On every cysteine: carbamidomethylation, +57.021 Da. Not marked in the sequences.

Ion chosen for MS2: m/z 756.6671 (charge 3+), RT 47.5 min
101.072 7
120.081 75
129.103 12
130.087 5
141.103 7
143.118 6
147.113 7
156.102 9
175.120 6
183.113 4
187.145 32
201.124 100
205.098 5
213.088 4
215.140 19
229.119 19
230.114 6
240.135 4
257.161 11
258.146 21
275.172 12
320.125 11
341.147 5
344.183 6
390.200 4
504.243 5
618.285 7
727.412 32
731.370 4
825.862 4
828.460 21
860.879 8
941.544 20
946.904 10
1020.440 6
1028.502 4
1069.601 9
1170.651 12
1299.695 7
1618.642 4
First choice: DIFGDACDNCRNVLNNDQK (firm, 99%)
Backbone bonds with an ion: 9 of 18 | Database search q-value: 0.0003 | Protein: Thrombospondin-4 (THBS4, F7E0P3) | Residues: 537-555 | Protein's organism: Equus caballus | Order not fixed by the main ion series: D1-I2, G4-D5, A6-V13
Fragment assignments: 101.072 [imm(Q)]; 120.081 [imm(F)]; 129.103 [y1-18]; 130.087 [y1-17]; 147.113 [y1]; 201.124 [a2]; 205.098 [internal FG]; 229.119 [b2]; 257.161 [y2-18]; 258.146 [y2-17]; 275.172 [y2]; 320.125 [internal FGD]; 390.200 [y3]; 504.243 [y4]; 618.285 [y5]; 731.370 [y6]; 825.862 [b14^2+]; 860.879 [y14^2+]; 946.904 [y16^2+]; 1020.440 [y17^2+]

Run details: Sampled organism(s): Equus caballus. Conditions of this sample: material: synovial fluid; extract: ProteoMiner depleted. Protease used: trypsin. The instrument in this experiment was Q Exactive.